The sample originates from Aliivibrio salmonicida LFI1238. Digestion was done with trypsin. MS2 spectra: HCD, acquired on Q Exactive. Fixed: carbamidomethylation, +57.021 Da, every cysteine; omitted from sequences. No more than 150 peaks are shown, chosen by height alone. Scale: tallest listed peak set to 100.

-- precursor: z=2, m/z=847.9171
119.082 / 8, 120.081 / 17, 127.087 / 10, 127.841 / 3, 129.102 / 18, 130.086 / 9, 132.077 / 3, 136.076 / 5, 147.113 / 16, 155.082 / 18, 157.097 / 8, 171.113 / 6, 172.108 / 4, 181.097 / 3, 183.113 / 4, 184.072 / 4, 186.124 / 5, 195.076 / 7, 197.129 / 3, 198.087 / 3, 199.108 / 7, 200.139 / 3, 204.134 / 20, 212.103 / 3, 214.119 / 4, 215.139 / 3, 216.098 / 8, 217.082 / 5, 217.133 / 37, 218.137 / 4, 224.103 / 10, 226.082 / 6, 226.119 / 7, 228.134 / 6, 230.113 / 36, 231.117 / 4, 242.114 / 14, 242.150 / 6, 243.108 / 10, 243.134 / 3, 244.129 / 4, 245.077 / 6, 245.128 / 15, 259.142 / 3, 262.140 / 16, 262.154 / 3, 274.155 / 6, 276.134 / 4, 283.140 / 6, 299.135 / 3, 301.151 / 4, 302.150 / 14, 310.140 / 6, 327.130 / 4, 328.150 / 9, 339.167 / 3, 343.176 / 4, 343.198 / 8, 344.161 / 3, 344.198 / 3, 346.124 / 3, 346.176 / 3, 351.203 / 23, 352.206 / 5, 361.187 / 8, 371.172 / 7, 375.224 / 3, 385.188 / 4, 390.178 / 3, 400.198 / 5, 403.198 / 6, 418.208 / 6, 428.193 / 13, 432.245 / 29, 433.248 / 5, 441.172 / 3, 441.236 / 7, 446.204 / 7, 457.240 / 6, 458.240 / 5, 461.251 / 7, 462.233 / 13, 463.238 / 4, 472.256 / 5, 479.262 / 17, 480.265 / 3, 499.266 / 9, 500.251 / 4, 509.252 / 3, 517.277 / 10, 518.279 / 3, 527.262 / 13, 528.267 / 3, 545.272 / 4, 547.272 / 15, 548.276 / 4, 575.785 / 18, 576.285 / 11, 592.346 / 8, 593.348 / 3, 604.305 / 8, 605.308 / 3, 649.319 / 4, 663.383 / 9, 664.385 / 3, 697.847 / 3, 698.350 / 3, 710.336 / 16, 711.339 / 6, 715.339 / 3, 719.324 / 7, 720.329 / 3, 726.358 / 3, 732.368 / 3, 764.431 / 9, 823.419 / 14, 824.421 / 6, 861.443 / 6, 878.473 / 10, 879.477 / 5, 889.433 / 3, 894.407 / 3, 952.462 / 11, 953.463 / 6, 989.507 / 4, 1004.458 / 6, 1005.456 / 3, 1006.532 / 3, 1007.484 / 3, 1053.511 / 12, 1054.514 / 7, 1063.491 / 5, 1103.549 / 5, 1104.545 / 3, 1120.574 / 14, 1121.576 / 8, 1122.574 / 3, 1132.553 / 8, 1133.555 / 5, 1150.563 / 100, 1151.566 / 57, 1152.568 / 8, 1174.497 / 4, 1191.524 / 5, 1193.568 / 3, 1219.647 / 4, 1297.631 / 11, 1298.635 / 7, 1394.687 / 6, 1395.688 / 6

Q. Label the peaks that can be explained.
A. 147.113: y_1 +K; 262.140: y_2 +D; 375.224: y_3 +L; 432.245: y_4 +G; 547.272: y_5 +D; 710.336: y_6 +Y; 823.419: y_7 +L; 952.462: y_8 +E; 1053.511: y_9 +T; 527.262: y_9^2+; 1150.563: y_10 +P; 575.785: y_10^2+; 1297.631: y_11 +F; 649.319: y_11^2+; 1394.687: y_12 +P; 697.847: y_12^2+; 726.358: y_13^2+ +G; 157.097: b_2 +VG; 244.129: b_3 +S; 301.151: b_4 +G; 545.272: b_6 +PF; 130.086: y_1-NH3; 1132.553: y_10-H2O; 226.119: b_3-H2O; 283.140: b_4-H2O; 129.102: a_2; 517.277: a_6; 224.103: int(SGP-H2O); 242.114: int(SGP); 299.135: int(GSGP); 302.150: int(GPF); 310.140: int(PTE-H2O); 328.150: int(PTE); 346.176: int(FPT); 441.236: int(PTEL); 719.324: int(PTELYD); 120.081: immonium F; 136.076: immonium Y; 433.248: y_4 isotope; 518.279: a_6 isotope; 548.276: y_5 isotope; 576.285: y_10^2+ isotope; 698.350: y_12^2+ isotope; 711.339: y_6 isotope; 720.329: int(PTELYD) isotope; 824.421: y_7 isotope; 953.463: y_8 isotope; 1054.514: y_9 isotope; 1133.555: y_10-H2O isotope; 1151.566: y_10 isotope; 1152.568: y_10 2nd isotope; 1298.635: y_11 isotope; 1395.688: y_12 isotope

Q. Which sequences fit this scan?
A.
1) VGSGPFPTELYDGLDK: 99%

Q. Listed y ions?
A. y1, y2, y3, y4, y5, y6, y7, y8, y9, y10, y11, y12 and y13.